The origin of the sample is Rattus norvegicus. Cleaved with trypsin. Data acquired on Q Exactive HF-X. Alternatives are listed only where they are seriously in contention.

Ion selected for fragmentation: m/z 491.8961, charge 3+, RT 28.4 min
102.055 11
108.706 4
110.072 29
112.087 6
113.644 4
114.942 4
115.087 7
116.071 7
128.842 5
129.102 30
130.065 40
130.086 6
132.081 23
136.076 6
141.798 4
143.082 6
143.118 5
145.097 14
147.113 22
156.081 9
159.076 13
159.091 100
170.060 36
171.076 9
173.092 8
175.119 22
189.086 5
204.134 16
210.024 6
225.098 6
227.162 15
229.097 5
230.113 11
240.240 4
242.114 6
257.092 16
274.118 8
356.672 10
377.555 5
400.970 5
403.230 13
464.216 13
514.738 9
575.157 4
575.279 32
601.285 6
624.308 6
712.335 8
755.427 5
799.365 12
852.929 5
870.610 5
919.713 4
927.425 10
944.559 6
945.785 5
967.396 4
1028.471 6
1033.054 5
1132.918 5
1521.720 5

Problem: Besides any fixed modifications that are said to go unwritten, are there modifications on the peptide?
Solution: No, there is none to report.

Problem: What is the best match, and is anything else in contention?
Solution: WSTATGASHGDVER
Confidence: 99%

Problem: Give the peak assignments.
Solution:
- y1, 175.119
- y3, 403.230
- y5, 575.279
- y6, 712.335
- y6²⁺, 356.672
- y7, 799.365
- y9, 927.425
- y9²⁺, 464.216
- y10, 1028.471
- y10²⁺, 514.738
- b2, 274.118
- int. ATG, 230.113
- imm. E, 102.055
- imm. H, 110.072
- imm. R-NH3, 112.087
- imm. W, 159.091

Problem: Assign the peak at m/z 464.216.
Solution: Assignment for m/z 464.216: y9²⁺, i.e. the last 9 residues (GASHGDVER), charge 2+.

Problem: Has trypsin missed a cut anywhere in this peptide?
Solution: Missed sites: 0.

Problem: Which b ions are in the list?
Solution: b2.

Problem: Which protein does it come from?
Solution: Galectin-3-binding protein (Lgals3bp, O70513), residues 328 to 341.